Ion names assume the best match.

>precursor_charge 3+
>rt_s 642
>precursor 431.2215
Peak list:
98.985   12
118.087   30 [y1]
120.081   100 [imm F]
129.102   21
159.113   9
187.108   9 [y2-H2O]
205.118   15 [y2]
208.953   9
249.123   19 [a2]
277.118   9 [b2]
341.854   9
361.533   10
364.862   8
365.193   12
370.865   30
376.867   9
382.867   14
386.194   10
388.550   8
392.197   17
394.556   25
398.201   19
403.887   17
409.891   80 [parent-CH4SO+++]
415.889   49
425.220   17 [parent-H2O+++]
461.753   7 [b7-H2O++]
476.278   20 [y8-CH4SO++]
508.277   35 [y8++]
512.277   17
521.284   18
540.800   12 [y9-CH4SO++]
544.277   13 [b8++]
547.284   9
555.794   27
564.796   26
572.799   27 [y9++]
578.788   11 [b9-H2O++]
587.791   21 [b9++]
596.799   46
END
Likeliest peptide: FEKRHKNM(ox)SV 90%
Modified residues: oxidation on M8
Calculated monoisotopic mass: 1290.6503 Da
Share of listed intensity explained: 50%
Protein match: Small ribosomal subunit protein uS17 (RPS11, P62280)
Position in protein: 102-111
Species: Homo sapiens
Order not shown by the fragments: K3-M8

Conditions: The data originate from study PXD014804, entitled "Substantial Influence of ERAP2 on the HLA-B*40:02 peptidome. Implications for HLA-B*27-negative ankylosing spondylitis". The material is from Homo sapiens. Sample conditions: strain: HMy2.C1R transfected with HLA-B*40:02; material: B lymphoblastoid cells; extract: HLA class I-bound peptides (W6/32 immunoaffinity, acid elution). The peptides under study were measured in the absence of a protease digestion step. Instrument: Q Exactive (fragmentation by HCD).